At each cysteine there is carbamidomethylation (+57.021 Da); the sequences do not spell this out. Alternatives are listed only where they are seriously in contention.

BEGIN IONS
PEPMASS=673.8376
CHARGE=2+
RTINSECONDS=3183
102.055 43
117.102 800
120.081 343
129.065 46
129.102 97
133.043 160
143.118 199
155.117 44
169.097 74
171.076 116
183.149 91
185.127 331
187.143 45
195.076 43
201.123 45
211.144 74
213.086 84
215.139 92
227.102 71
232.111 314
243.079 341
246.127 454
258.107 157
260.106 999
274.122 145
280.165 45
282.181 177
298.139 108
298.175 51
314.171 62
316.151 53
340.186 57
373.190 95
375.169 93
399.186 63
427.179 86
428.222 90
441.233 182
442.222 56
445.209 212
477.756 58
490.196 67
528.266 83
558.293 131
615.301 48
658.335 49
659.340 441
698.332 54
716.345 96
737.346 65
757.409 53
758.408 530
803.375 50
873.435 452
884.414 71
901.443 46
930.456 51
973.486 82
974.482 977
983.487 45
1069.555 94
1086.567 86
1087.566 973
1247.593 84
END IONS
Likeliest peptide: VCLTDVTIMER[Label:13C(6)15N(4)] (99%)
Elemental formula: C49[13C]6H97N11[15N]4O19S2
Theoretical neutral mass: 1345.6609 Da
Share of listed intensity explained: 62%
Bonds covered: 10 of 10
Source protein: DNA repair protein RAD50 (RAD50, Q92878)
Protein positions: 787-797
Ion assignments:
  260.11 b2
  974.48 y8
  1087.57 y9
  758.41 y6
  246.13 CL-CO internal
  873.44 y7
  659.34 y5
  185.13 y1
  232.11 a2
  445.21 y3
  133.04 imm(C(cam))
  274.12 CL internal
  558.29 y4
  298.14 TDV-H2O internal
  373.19 b3
  1069.56 y9-H2O
  375.17 CLT internal
  215.14 LT internal
  1247.59 y10
  490.20 CLTD internal
  314.17 y2
  316.15 TDV internal
  615.30 y10-H2O^2
  187.14 LT-CO internal
  201.12 VT internal
  102.06 imm(E)

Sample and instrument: Sampled organism(s): Homo sapiens. Conditions of this sample: strain: HEK293T; material: nuclear extract pull-down; extract: mononucleosome pull-down, in-gel digest; bait: H2AK119ub1 mononucleosome and unmodified H2A mononucleosome mixed. The peptides come from proteins digested with trypsin. The fragmentation method was HCD, and the measurements were made on Q Exactive.